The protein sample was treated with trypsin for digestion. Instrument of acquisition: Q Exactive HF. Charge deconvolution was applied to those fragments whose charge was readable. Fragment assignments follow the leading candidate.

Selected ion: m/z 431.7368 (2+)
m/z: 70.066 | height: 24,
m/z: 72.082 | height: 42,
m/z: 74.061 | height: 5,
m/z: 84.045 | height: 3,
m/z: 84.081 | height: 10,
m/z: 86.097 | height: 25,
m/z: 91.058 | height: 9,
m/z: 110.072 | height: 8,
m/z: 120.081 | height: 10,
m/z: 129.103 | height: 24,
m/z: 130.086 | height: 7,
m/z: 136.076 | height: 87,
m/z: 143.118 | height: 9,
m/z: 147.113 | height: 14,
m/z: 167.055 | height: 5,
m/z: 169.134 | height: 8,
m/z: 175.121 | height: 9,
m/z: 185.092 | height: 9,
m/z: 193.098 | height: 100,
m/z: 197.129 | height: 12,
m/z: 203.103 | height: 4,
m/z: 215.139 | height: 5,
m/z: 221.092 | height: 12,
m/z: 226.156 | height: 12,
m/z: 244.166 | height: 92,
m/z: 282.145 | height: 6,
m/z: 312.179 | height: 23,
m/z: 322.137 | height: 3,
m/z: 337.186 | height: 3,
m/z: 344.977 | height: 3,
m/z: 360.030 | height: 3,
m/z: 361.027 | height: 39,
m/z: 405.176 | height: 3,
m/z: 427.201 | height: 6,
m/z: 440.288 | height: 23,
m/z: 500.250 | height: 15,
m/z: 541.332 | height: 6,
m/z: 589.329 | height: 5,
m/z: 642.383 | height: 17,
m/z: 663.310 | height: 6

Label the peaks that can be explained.
mz,ion
147.113,y1 +K
244.166,y2 +P
440.288,y4 +PV
541.332,y5 +T
642.383,y6 +T
221.092,b2 +GY
322.137,b3 +T
129.103,y1-18
130.086,y1-17
226.156,y2-18
405.176,b4-18
193.098,a2
169.134,PV-28 internal
185.092,TT-18 internal
197.129,PV internal
203.103,TT internal
70.066,immonium P
72.082,immonium V
74.061,immonium T
84.081,immonium K-17
136.076,immonium Y

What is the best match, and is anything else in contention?
GYTTPVPK
Confidence in the match: very strong, 98%

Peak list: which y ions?
y1, y2, y4, y5 and y6.